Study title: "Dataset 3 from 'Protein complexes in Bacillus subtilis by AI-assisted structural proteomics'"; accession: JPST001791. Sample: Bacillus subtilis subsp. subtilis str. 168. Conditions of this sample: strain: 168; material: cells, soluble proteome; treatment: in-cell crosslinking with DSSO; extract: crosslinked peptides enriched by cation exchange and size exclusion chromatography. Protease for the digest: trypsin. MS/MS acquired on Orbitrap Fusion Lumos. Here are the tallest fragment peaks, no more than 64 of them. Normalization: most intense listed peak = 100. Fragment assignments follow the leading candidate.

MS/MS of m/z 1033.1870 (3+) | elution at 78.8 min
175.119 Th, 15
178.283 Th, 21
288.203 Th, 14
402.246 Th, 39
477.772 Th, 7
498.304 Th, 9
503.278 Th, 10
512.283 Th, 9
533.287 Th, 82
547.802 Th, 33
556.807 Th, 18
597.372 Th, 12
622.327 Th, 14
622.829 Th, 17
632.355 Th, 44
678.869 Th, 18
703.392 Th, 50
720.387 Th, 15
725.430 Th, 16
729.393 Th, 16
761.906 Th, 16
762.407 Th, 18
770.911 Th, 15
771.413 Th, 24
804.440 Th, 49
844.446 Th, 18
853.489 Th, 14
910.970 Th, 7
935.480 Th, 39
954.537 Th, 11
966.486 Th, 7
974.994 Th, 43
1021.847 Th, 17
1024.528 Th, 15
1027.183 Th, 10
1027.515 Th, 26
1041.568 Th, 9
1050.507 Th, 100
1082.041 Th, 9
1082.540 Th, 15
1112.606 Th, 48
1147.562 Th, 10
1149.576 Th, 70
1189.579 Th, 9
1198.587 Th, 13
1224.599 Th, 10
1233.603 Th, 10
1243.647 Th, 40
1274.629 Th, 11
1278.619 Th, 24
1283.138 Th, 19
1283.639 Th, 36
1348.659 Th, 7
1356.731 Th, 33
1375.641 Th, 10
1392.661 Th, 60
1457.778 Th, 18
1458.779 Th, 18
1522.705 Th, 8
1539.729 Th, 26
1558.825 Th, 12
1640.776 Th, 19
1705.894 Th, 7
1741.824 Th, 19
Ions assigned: [(175.119, "y1"), (288.203, "y2"), (402.246, "y3"), (533.287, "y4"), (632.355, "y5"), (703.392, "y6"), (804.440, "y7"), (935.480, "y8"), (1050.507, "y9"), (1149.576, "y10"), (1278.619, "y11"), (1392.661, "y12"), (1539.729, "y13"), (1640.776, "y14"), (1741.824, "y15"), (498.304, "b4"), (597.372, "b5"), (725.430, "b6"), (853.489, "b7"), (954.537, "b8"), (477.772, "b8^2"), (1041.568, "b9"), (1112.606, "b10"), (556.807, "b10^2"), (1243.647, "b11"), (622.327, "b11^2"), (1356.731, "b12"), (678.869, "b12^2"), (1457.778, "b13"), (729.393, "b13^2"), (1558.825, "b14"), (1705.894, "b15"), (974.994, "b17^2"), (1024.528, "b18^2"), (1082.041, "b19^2"), (1147.562, "b20^2"), (1233.603, "b22^2"), (1283.138, "b23^2"), (1348.659, "b24^2"), (1375.641, "y12-17"), (1522.705, "y13-17"), (512.283, "b9-18^2"), (547.802, "b10-18^2"), (720.387, "b13-18^2"), (770.911, "b14-18^2"), (844.446, "b15-18^2"), (966.486, "b17-17^2"), (1189.579, "b21-17^2"), (1224.599, "b22-18^2"), (1274.629, "b23-17^2"), (1027.183, "prec-18^3"), (1027.515, "prec-17^3"), (622.829, "b11^2 M+1"), (771.413, "b14-18^2 M+1"), (1082.540, "b19^2 M+1"), (1283.639, "b23^2 M+1"), (1458.779, "b13 M+1")]
Peptide call: RLVEVQQTSAMLTTFNEVDMTAVMNLR, probability 0.99
Modified residues: none
Formula: C131H221N37O43S3
Precursor mass error: -0.5 ppm
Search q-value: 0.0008
Order taken from the database: R1-E4